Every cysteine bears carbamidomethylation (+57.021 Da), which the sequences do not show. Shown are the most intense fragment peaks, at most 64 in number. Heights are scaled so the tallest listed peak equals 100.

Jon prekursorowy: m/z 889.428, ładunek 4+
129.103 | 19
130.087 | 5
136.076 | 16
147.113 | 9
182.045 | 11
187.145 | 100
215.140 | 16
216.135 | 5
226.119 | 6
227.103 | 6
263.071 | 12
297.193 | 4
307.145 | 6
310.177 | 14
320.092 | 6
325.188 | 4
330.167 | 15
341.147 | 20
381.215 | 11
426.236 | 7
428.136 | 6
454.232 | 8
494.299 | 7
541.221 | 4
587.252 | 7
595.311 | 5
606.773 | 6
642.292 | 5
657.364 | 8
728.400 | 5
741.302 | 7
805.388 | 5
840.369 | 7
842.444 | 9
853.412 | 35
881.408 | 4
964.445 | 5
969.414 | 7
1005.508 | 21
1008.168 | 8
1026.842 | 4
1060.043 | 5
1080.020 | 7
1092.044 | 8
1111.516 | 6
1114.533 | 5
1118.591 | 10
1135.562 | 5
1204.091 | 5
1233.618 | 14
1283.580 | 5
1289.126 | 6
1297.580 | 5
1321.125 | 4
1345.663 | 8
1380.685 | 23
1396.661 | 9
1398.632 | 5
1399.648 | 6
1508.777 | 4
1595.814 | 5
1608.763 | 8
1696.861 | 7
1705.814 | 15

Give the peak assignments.
147.11 y1, 310.18 y2, 381.22 y3, 494.30 y4, 657.36 y5, 728.40 y6, 842.44 y7, 1005.51 y8, 1118.59 y9, 1233.62 y10, 1380.69 y11, 1508.78 y12, 1595.81 y13, 1696.86 y14, 1092.04 y18++, 1135.56 y19++, 1204.09 y20++, 1321.13 y22++, 1026.84 y27+++, 215.14 b2, 330.17 b3, 129.10 y1-H2O, 130.09 y1-NH3, 1060.04 y18-CH4SO++, 1289.13 y22-CH4SO++, 187.15 a2, 216.14 int SK, 226.12 int GPA, 263.07 int DM(+15.99), 320.09 int DM(+15.99)G, 325.19 int GPAV, 136.08 imm Y

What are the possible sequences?
- TIDM(+15.99)GPAVISM(+15.99)HSPM(+15.99)EITSKFDLYNAYLAYK | 0.99

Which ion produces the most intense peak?
The signal at m/z 187.145 corresponds to a2, namely the first 2 residues (TI), charge 1+, minus CO.

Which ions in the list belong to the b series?
b2 and b3.

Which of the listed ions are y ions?
y1, y2, y3, y4, y5, y6, y7, y8, y9, y10, y11, y12, y13, y14, y18, y19, y20, y22 and y27.

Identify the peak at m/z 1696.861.
The ion observed at m/z 1696.861 is y14. It represents the last 14 residues (TSKFDLYNAYLAYK), charge 1+.